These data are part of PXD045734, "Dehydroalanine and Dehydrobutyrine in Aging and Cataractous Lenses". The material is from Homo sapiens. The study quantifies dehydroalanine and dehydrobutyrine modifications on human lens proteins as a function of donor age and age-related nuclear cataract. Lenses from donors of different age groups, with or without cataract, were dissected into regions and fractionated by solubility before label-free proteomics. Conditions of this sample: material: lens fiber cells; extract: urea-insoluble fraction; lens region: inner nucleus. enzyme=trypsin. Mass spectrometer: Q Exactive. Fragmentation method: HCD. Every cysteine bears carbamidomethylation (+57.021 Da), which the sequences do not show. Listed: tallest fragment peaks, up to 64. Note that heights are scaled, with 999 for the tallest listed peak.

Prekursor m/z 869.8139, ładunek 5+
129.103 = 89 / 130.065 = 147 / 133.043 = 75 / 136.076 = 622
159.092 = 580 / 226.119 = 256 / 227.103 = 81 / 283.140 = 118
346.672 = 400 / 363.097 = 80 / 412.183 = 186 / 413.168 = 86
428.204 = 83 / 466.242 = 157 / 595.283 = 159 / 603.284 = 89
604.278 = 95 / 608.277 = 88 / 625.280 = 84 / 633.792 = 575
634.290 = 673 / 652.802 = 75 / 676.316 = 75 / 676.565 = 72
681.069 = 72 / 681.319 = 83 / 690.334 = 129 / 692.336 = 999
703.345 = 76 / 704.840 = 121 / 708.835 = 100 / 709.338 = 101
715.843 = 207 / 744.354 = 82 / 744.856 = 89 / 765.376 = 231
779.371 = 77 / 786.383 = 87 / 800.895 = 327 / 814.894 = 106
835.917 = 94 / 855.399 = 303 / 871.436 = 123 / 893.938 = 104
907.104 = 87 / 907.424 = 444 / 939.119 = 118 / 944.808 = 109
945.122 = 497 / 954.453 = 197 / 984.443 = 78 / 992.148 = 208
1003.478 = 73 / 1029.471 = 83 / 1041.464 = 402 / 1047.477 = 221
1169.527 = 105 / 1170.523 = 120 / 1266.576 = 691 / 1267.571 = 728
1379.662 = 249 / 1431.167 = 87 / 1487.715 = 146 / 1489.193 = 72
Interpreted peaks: 466.242: y3 +YQR | 595.283: y4 +E | 692.336: y5 +P | 346.672: y5 2+ | 855.399: y6 +Y | 428.204: y6 2+ | 984.443: y7 +E | 1041.464: y8 +G | 1169.527: y9 +Q | 1266.576: y10 +P | 633.792: y10 2+ | 1379.662: y11 +L | 690.334: y11 2+ | 1047.477: y17 2+ | 625.280: y10-NH3 2+ | 133.043: a1 | 226.119: PQ internal | 227.103: PE internal | 283.140: PQG internal | 412.183: PQGE internal | 136.076: immonium Y | 159.092: immonium W | 634.290: y10 2+ iso1 | 1170.523: y9 iso1 | 1267.571: y10 iso1
Best candidate: CNSIK[Carbamyl]VEGGTWAVYERPNFAGYM[Oxidation]YILPQGEYPEYQR [very low, 35%]
Neutral mass: 4344.033 Da